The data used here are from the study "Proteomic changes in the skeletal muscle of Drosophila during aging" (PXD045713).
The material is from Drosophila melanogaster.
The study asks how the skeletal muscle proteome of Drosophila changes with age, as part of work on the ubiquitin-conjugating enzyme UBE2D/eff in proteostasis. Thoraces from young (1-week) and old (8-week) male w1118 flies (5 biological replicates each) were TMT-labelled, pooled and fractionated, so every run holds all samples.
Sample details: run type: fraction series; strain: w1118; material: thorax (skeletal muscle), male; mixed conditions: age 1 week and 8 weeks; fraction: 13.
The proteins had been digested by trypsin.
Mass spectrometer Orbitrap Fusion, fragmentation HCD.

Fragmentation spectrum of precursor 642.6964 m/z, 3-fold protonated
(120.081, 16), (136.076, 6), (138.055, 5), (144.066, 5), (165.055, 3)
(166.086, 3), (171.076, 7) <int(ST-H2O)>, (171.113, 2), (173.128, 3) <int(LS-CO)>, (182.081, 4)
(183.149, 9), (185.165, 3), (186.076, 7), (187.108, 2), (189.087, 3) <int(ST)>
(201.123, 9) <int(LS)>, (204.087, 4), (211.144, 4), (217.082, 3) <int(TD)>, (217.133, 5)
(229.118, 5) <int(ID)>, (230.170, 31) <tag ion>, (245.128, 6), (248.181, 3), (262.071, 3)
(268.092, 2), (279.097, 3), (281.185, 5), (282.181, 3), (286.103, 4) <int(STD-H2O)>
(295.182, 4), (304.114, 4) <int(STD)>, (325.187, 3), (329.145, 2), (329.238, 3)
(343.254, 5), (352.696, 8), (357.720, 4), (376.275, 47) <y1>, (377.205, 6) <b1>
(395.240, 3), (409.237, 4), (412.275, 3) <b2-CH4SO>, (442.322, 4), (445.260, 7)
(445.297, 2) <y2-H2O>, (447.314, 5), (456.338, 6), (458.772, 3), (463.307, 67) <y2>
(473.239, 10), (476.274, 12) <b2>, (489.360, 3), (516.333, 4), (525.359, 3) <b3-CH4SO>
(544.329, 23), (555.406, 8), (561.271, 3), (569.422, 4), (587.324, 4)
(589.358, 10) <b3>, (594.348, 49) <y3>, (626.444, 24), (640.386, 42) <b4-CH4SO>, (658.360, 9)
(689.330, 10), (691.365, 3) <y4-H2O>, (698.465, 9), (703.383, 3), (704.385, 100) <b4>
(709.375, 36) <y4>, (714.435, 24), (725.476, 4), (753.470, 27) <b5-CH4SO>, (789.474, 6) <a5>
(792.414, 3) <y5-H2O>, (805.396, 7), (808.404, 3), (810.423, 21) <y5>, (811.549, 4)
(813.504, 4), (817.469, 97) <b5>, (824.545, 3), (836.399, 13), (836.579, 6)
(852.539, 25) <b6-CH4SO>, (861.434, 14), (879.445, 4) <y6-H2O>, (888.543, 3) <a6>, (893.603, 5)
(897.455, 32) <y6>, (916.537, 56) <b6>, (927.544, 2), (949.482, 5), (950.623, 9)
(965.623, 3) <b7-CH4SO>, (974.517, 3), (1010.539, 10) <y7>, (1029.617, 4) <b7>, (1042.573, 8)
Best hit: (tmt)-M(ox)VIDIVLSTDMSK(tmt) - near certain, 99%
PTMs: a TMT 6/10/11-plex tag on the N-terminus, oxidation on M1 and a TMT 6/10/11-plex tag on K13
Chemical formula: C78[13C]8H150N16[15N]2O26S2
Calculated mass: 1925.0619 Da
Precursor error: +2.8 ppm
Bonds covered: 12 of 12
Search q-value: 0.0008
Observed mass: 1925.067 Da
Order not shown by the fragments: none